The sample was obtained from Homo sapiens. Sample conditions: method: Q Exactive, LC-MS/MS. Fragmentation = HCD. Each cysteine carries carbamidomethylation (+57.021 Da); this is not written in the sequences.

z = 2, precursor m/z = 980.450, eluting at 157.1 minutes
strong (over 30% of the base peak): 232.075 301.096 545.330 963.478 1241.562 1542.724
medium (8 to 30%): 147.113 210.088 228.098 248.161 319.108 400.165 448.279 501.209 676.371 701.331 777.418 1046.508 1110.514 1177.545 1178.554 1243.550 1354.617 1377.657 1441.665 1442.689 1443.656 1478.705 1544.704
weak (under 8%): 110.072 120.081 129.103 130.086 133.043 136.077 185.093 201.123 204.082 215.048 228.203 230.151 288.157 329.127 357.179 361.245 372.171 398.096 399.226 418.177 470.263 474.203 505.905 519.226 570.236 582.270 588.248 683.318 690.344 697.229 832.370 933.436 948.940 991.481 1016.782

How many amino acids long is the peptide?
18 residues long.

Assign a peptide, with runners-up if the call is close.
ACSVTSLMM[Oxidation]GETMPSITK
Match probability: 99%

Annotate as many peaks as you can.
129.103  y(1)-H2O
130.086  y(1)-NH3
133.043  imm(C(cam))
147.113  y(1)
185.093  internal-PS
201.123  internal-VT
204.082  a(2)
230.151  y(2)-H2O
232.075  b(2)
248.161  y(2)
288.157  internal-SVT
301.096  b(3)-H2O
319.108  b(3)
361.245  y(3)
399.226  internal-PSIT
400.165  b(4)-H2O
418.177  b(4)
448.279  y(4)
501.209  b(5)-H2O
519.226  b(5)
545.330  y(5)
588.248  b(6)-H2O
676.371  y(6)
701.331  b(7)-H2O
777.418  y(7)
832.370  b(8)-H2O
963.478  y(9)
1110.514  y(10)
1241.562  y(11)
1441.665  y(13)
1542.724  y(14)

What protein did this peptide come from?
Methylmalonate-semialdehyde/malonate-semialdehyde dehydrogenase [acylating], mitochondrial (ALDH6A1, Q02252), residues 148 to 165.

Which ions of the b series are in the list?
b2, b3, b4 and b5.

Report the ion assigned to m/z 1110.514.
What appears at m/z 1110.514 is y(10), namely the last 10 residues (MGETMPSITK), charge 1+.

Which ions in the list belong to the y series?
y1, y2, y3, y4, y5, y6, y7, y9, y10, y11, y13 and y14.